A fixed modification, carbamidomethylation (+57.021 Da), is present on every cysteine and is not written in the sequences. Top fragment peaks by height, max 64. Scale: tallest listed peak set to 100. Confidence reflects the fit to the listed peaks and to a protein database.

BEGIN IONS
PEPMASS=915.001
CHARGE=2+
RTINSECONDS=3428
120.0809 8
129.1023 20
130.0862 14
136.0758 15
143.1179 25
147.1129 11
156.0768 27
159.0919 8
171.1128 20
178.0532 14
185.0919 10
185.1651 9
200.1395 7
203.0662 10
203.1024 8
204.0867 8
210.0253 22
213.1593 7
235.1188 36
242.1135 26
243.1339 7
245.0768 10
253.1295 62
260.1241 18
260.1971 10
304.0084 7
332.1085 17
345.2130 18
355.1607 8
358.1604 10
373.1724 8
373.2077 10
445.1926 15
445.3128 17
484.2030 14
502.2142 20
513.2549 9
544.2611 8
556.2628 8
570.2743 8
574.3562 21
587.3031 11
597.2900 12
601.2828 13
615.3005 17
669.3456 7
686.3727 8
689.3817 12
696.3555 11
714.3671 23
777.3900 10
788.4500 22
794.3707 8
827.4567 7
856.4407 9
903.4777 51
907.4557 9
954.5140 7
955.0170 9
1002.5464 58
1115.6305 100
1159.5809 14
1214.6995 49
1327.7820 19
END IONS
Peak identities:
- y1 +K, 147.1129
- y2 +L, 260.1971
- y4 +GK, 445.3128
- y5 +E, 574.3562
- y6 +D, 689.3817
- y7 +V, 788.4500
- y8 +D, 903.4777
- y9 +V, 1002.5464
- y10 +L, 1115.6305
- y11 +V, 1214.6995
- y12 +L, 1327.7820
- b2 +GL, 171.1128
- b4 +SD, 373.1724
- b5 +E, 502.2142
- b6 +L, 615.3005
- b7 +V, 714.3671
- b8 +L, 827.4567
- y1-18, 129.1023
- y1-17, 130.0862
- b4-18, 355.1607
- b5-18, 484.2030
- b6-18, 597.2900
- b7-18, 696.3555
- a2, 143.1179
- a6, 587.3031
- a7, 686.3727
- int LV-28, 185.1651
- int SD, 203.0662
- int LV, 213.1593
- int EL, 243.1339
- int DE, 245.0768
- int SDE, 332.1085
- int DEL, 358.1604
- int LSDE, 445.1926
Assignment: GLSDELVLVDVDEGKLK
Match probability: 0.99
Not ruled out: nothing close
Elemental formula: C80H137N19O29; Explained intensity: 62%; Bond coverage: 13 of 16; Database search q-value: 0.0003; Neutral mass: 1827.987 Da; Order not fixed by the main ion series: G1-L2, S3-D4, G14-K15

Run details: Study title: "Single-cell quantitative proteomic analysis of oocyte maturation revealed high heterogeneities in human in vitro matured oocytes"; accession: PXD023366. The specimen is from Homo sapiens. Conditions of this sample: material: oocyte (single cell); time: metaphase II; treatment: in vitro maturation. Enzymatic digestion was performed using trypsin. Peptides were fragmented with HCD and the spectra were recorded on Q Exactive HF.